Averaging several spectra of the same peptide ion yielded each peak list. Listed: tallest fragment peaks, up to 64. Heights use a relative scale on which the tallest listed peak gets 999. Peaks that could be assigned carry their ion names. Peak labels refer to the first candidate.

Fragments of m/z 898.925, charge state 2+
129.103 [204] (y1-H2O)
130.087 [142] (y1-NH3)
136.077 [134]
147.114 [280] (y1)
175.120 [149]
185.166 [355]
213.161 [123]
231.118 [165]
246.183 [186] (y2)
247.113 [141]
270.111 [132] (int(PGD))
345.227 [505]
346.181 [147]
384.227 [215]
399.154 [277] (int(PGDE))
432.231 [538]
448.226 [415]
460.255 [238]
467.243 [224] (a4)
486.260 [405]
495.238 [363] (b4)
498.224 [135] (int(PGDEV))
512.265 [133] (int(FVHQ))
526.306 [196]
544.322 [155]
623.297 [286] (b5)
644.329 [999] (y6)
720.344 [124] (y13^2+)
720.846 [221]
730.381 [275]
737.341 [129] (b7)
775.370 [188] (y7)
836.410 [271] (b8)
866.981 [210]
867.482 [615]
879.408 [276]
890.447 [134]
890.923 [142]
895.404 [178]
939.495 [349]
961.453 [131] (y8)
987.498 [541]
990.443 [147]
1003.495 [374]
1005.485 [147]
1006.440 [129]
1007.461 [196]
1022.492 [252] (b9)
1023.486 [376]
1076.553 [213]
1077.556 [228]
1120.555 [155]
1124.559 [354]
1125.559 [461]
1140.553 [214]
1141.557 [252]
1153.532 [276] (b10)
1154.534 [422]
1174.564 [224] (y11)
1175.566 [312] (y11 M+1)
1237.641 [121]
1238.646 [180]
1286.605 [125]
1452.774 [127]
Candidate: Q(pyro)FVHQGGVWMPGDEVK
Confidence: 99%
Molecular formula: C82H117N21O23S
Calculated mass: 1795.8352 Da
Bonds covered: 9 of 15

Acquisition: Biological source: Escherichia coli. The experiment used HCD for fragmentation.